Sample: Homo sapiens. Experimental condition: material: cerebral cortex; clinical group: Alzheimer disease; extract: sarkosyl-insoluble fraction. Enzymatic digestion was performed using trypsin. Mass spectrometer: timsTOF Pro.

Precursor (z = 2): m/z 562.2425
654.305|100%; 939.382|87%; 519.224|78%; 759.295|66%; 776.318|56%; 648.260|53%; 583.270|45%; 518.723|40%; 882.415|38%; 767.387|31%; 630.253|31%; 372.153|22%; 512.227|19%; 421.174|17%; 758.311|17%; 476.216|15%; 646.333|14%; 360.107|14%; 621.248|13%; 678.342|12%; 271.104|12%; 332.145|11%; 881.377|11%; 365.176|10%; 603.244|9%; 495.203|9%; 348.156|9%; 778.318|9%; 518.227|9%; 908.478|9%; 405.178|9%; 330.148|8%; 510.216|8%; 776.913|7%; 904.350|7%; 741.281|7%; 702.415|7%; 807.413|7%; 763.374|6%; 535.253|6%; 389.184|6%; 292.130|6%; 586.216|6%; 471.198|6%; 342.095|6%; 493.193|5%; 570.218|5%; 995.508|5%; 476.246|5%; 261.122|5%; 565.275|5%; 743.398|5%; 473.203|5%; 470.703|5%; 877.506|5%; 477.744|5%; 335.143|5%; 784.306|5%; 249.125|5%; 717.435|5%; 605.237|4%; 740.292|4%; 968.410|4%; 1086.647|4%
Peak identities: 271.104 [y_2], 372.153 [y_3], 519.224 [y_4], 648.260 [y_5], 776.318 [y_6], 939.382 [y_7], 518.723 [y_8^2], 348.156 [b_3], 476.216 [b_4], 968.410 [b_8], 630.253 [y_5-H2O], 758.311 [y_6-H2O], 759.295 [y_6-NH3], 510.216 [y_8-NH3^2], 330.148 [b_3-H2O], 249.125 [int. FT], 261.122 [int. PY], 292.130 [int. YQ], 389.184 [int. PYQ], 405.178 [int. QEF], 421.174 [int. YQE], 493.193 [int. EFTD], 518.227 [int. PYQE]
Assignment: SPYQEFTDH (confidence 99%)
Molecular formula: C50H66N12O18
Monoisotopic mass: 1122.4618 Da
Intensity explained: 54%
Bonds covered: 8 of 8
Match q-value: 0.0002
Protein's organism: Homo sapiens
Observed mass: 1122.470 Da
Cleavage: one end was not made by the enzyme